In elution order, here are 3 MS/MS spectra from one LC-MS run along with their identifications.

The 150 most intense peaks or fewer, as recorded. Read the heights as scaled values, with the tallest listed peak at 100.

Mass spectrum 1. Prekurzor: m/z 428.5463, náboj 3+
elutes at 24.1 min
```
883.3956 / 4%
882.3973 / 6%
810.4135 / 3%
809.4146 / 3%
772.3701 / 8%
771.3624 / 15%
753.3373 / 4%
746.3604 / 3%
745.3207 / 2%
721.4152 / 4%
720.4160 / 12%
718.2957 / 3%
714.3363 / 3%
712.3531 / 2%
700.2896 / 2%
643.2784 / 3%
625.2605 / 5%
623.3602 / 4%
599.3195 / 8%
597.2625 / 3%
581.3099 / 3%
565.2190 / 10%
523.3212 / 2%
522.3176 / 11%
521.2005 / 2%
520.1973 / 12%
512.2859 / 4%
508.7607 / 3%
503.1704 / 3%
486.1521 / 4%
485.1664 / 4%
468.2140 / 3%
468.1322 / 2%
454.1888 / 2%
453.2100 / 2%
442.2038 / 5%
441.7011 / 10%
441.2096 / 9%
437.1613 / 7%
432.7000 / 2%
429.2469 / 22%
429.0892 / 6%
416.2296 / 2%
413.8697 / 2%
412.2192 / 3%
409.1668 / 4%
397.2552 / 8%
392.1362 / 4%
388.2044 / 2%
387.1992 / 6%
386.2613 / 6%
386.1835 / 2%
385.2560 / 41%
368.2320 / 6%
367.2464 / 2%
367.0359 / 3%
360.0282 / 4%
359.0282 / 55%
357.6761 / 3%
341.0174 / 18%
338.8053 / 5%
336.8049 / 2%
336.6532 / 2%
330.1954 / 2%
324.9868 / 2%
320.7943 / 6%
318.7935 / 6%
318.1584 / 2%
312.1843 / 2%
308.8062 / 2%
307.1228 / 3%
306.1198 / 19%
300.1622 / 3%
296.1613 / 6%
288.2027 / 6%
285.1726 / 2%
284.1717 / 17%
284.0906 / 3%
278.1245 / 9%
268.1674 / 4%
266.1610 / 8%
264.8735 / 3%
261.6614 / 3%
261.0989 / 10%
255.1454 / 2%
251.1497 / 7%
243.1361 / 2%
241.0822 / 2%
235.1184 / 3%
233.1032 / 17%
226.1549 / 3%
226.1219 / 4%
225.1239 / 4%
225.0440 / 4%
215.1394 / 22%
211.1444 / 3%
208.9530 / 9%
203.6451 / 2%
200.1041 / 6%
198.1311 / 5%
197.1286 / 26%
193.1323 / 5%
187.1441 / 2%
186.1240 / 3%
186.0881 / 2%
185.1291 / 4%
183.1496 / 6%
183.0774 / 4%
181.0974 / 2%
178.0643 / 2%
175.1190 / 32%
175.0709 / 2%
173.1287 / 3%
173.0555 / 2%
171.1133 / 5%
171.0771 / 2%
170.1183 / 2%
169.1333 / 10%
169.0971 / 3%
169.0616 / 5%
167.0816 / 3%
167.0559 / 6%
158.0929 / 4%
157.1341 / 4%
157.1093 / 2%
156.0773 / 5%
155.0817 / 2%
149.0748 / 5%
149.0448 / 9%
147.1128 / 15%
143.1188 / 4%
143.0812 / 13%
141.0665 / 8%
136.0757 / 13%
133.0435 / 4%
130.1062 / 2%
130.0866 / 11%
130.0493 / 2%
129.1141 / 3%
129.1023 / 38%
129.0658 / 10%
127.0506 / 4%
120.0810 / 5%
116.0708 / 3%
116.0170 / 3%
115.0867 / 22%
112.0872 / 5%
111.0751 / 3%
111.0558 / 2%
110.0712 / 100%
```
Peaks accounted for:
  147.1128 y1
  284.1717 y2
  397.2552 y3
  512.2859 y4
  599.3195 y5
  300.1622 y5++
  714.3363 y6
  357.6761 y6++
  771.3624 y7
  386.1835 y7++
  243.1361 b2
  129.1023 y1-H2O
  130.0866 y1-NH3
  266.1610 y2-H2O
  581.3099 y5-H2O
  882.3973 y8-NH3
  441.2096 y8-H2O++
  441.7011 y8-NH3++
  225.1239 b2-H2O
  296.1613 b3-H2O
  215.1394 a2
  453.2100 int SDLH
  110.0712 immonium H
  111.0751 immonium H isotope
  285.1726 y2 isotope
  442.2038 y8-NH3++ isotope
  772.3701 y7 isotope
  883.3956 y8-NH3 isotope
Putative IDs:
* ELAAQGDSDLHK, confident
PTMs: none
Error: +1.3 ppm
Precursor neutral mass: 1282.617 Da

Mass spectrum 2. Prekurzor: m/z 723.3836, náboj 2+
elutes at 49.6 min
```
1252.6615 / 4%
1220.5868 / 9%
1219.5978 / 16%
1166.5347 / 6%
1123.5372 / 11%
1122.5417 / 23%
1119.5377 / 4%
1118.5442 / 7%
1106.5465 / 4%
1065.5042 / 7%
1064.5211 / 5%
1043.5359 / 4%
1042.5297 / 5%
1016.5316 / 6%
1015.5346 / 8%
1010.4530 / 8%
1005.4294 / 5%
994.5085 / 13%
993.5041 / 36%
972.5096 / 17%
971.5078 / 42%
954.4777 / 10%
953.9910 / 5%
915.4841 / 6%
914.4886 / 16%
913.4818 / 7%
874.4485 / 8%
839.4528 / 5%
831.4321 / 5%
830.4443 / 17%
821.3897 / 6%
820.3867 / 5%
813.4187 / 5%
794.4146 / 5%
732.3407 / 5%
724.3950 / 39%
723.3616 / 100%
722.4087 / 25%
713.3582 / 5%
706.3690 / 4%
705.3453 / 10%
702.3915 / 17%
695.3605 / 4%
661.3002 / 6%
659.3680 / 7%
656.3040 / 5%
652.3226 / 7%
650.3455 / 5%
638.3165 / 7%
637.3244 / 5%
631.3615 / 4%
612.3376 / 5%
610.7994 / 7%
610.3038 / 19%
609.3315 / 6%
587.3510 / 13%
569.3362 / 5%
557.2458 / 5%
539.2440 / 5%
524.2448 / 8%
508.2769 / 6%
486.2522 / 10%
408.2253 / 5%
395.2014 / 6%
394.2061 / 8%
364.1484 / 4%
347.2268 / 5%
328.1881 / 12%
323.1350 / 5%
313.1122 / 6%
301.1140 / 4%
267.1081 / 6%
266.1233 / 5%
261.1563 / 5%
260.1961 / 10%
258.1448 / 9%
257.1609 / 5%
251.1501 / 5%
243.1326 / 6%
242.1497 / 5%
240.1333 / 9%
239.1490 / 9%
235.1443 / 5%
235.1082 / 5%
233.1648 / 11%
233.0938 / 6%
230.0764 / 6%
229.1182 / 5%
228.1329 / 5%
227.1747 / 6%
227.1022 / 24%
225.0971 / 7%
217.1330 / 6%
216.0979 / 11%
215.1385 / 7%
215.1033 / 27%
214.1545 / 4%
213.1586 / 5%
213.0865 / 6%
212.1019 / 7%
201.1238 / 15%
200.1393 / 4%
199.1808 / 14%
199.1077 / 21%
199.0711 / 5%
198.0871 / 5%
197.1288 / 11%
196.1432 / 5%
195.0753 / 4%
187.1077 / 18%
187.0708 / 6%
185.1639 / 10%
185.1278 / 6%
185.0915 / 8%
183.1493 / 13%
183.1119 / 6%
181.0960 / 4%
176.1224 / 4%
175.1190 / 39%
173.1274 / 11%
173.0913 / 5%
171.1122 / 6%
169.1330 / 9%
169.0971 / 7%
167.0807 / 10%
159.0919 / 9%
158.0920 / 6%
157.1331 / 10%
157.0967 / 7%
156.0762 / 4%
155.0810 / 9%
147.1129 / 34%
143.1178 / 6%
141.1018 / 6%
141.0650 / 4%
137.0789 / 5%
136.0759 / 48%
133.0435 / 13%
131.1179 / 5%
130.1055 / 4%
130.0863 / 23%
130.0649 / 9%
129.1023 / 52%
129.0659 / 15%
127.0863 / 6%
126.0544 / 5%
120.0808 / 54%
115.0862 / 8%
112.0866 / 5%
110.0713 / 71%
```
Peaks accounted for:
  175.1190 y1
  587.3510 y5
  830.4443 y7
  993.5041 y8
  1122.5417 y9
  1219.5978 y10
  610.3038 y10++
  227.1747 b2
  158.0920 y1-NH3
  257.1609 y2-NH3
  569.3362 y5-H2O
  813.4187 y7-NH3
  199.1808 a2
  112.0866 immonium R-NH3
  136.0759 immonium Y
  137.0789 immonium Y isotope
  176.1224 y1 isotope
  994.5085 y8 isotope
  1123.5372 y9 isotope
Putative IDs:
* LLPEYQDAEIVR, confident
PTMs: none
Error: -2.5 ppm
Precursor neutral mass: 1444.753 Da

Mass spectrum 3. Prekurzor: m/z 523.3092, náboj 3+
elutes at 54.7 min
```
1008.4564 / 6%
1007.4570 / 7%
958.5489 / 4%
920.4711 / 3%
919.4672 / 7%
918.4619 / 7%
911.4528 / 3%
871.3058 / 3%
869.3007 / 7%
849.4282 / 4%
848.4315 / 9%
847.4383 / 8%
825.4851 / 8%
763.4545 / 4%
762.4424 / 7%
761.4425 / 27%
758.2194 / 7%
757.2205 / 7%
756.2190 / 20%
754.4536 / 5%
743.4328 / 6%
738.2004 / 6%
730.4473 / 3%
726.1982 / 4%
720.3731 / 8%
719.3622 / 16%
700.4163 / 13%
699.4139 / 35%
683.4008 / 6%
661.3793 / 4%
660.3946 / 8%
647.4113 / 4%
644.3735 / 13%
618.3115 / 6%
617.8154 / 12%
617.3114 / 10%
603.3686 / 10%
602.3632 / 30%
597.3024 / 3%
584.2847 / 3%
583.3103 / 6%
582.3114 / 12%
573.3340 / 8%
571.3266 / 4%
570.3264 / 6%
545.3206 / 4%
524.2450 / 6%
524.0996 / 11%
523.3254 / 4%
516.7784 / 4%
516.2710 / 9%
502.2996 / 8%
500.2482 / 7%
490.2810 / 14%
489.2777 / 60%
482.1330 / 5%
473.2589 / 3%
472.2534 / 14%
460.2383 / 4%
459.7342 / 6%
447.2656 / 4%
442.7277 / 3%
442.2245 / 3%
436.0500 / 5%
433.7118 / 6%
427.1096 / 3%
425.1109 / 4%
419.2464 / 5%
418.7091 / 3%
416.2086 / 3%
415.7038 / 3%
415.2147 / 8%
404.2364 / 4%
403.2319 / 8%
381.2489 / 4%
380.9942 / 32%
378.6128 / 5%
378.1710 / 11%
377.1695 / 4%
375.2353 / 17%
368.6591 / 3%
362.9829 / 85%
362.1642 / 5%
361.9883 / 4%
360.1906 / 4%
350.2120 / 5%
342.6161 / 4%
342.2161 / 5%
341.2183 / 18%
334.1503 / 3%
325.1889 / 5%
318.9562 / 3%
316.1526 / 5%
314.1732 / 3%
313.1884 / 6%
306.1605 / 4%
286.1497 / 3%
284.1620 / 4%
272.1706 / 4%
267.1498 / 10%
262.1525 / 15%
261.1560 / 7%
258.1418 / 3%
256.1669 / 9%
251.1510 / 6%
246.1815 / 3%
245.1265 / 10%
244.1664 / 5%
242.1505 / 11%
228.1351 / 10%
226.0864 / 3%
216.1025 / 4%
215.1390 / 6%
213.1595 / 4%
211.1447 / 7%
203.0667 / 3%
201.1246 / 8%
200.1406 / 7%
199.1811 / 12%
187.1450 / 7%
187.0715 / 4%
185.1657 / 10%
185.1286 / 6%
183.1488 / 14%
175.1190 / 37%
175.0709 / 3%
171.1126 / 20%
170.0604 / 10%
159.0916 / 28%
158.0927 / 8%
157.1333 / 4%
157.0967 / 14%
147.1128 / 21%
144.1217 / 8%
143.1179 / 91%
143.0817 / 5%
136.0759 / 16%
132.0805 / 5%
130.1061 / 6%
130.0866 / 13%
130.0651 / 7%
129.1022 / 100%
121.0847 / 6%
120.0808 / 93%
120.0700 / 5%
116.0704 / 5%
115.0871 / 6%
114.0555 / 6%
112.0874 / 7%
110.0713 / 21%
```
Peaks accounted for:
  147.1128 y1
  261.1560 y2
  403.2319 y4
  502.2996 y5
  573.3340 y6
  644.3735 y7
  175.0709 b2
  570.3264 b6
  754.4536 b8
  825.4851 b9
  129.1022 y1-H2O
  130.0866 y1-NH3
  314.1732 y7-NH3++
  143.0817 b3-H2O++
  130.1061 y1-H2O isotope
  404.2364 y4 isotope
  571.3266 b6 isotope
Putative IDs:
* SSKPGLLAAVAAVAANK, fairly confident
PTMs: none
Error: -2.3 ppm
Precursor neutral mass: 1566.906 Da

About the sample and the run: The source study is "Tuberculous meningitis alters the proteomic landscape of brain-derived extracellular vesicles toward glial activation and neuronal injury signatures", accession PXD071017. The origin of the sample is Oryctolagus cuniculus. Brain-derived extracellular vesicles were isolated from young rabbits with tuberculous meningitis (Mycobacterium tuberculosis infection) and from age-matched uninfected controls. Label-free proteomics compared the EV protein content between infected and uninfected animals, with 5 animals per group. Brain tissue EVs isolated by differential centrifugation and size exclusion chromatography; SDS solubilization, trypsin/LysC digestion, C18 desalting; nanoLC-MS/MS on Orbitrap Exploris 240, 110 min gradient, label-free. Recorded for this sample: material: brain-derived extracellular vesicles. Proteins were digested with trypsin. The mass spectrometer was Orbitrap Exploris 240.